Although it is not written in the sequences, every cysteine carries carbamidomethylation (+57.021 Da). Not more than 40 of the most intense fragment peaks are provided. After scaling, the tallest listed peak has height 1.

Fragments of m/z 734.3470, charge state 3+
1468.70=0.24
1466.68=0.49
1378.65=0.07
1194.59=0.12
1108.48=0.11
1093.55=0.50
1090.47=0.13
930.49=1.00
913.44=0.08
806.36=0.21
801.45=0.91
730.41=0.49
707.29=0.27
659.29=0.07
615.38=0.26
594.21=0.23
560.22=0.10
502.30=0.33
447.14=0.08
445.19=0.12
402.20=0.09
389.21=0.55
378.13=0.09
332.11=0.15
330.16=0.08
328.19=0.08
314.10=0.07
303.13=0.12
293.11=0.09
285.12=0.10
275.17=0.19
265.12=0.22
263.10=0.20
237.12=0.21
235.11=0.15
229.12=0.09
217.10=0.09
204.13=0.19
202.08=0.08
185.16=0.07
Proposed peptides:
#1 FN[Deamidated]DTDIVSNTYEADLINAGK (confident, 98%)
Mods: deamidation on N2
Molecular formula: C95H145N23O37
Calculated mass: 2200.0172 Da
Error: +0.9 ppm
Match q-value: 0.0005
Source protein: PKD domain containing protein (Fjoh_1123, A5FKW5)
Location: 897-916
Neutral mass: 2200.019 Da
Fragment annotation: 202.08 -> internal-SN, 204.13 -> y(2), 229.12 -> internal-DI, 235.11 -> a(2), 237.12 -> internal-TY-CO, 263.10 -> b(2), 265.12 -> internal-TY, 275.17 -> y(3), 285.12 -> internal-SNT-H2O, 293.11 -> internal-YE, 303.13 -> internal-SNT, 314.10 -> internal-N[Deamidated]DT-H2O, 328.19 -> internal-DIV, 330.16 -> internal-TDI, 332.11 -> internal-N[Deamidated]DT, 378.13 -> b(3), 389.21 -> y(4), 402.20 -> internal-VSNT, 445.19 -> internal-DTDI, 447.14 -> internal-N[Deamidated]DTD, 502.30 -> y(5), 594.21 -> b(5), 615.38 -> y(6), 707.29 -> b(6), 730.41 -> y(7), 801.45 -> y(8), 806.36 -> b(7), 930.49 -> y(9), 1090.47 -> b(10)-H2O, 1093.55 -> y(10), 1108.48 -> b(10), 1194.59 -> y(11), 1378.65 -> y(13)-NH3

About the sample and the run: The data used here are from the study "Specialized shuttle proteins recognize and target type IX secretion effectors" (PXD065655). Species sampled: Flavobacterium johnsoniae. The sample: strain: CJ1827 (streptomycin-resistant derivative of ATCC 17061); material: cell lysate; medium: Casitone Yeast Extract (CYE); extract: anti-GFP co-immunoprecipitation after DSSO cross-linking. enzyme=trypsin. Instrument: Q Exactive Plus. The peak lists were processed by MaxQuant, which moves fragments of known charge to their 1+ m/z.